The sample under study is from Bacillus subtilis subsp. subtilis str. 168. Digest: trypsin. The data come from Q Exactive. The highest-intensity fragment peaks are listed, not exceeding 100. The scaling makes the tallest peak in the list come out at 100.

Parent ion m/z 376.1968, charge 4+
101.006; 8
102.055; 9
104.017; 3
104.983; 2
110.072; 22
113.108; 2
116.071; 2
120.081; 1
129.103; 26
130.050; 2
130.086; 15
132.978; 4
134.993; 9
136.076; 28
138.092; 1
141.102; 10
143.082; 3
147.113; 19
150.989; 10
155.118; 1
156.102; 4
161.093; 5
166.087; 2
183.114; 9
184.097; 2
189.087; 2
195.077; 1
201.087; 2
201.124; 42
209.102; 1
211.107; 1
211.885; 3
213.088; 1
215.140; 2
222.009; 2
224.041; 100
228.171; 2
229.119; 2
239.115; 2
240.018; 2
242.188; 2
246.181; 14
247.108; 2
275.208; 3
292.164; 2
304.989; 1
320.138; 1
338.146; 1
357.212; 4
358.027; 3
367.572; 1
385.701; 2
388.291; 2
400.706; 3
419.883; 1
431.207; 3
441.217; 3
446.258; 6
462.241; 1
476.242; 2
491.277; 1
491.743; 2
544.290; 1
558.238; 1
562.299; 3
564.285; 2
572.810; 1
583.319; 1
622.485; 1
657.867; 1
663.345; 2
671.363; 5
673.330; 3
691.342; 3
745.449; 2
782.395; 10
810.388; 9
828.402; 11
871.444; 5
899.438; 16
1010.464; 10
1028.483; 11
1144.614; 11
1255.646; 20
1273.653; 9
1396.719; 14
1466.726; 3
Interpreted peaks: 147.113 y1 +K | 246.181 y2 +V | 446.258 y4 +AE | 583.319 y5 +H | 292.164 y5^2 | 491.277 y8^2 +RIE | 1144.614 y9 +Y | 572.810 y9^2 | 1273.653 y10 +E | 229.119 b2 +DL | 564.285 b9^2 | 129.103 y1-H2O | 130.086 y1-NH3 | 228.171 y2-H2O | 357.212 y3-H2O | 1255.646 y10-H2O | 211.107 b2-H2O | 201.124 a2 | 320.138 internal EHA-H2O | 338.146 internal EHA | 562.299 internal LEYR | 102.055 E immonium | 110.072 H immonium | 136.076 Y immonium
Ranking:
1. DLEYRIEHAEVK: near certain, 99%
Modified residues: none; Formula: C66H104N18O22; Theoretical neutral mass: 1500.7573 Da; Backbone bonds with an ion: 8 of 11; Protein's organism: Bacillus subtilis; Neutral mass: 1500.758 Da